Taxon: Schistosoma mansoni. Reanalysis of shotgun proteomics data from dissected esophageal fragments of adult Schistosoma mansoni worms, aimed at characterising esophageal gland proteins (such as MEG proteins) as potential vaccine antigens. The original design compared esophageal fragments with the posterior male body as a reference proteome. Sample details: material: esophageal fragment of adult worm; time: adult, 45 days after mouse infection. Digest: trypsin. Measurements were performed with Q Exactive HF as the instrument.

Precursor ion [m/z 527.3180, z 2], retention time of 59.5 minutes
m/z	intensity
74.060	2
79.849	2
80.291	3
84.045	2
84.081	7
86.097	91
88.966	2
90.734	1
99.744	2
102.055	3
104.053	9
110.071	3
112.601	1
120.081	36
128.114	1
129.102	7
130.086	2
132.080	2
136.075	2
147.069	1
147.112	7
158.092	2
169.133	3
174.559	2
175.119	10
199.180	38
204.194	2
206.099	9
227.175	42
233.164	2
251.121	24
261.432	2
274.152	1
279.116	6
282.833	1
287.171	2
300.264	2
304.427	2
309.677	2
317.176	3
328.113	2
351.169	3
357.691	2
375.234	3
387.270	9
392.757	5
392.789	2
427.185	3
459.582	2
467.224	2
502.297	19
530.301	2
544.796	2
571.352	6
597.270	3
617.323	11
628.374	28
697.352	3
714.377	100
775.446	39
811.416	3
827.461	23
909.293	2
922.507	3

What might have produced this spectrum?
ILIPDDVLR
Certainty: 0.99

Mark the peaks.
ion	m/z
y1+	175.119
y3+	387.270
y4+	502.297
y5+	617.323
y6+	714.377
y6++	357.691
y7+	827.461
b2+	227.175
y1-NH3+	158.092
y6-NH3+	697.352
a2+	199.180
internal PDD	328.113
internal PDDV	427.185
imm. L/I	86.097

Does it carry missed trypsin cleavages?
Zero missed sites.

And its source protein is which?
Anamorsin homolog (Smp_207000, C4PYP8), residues 261 to 269.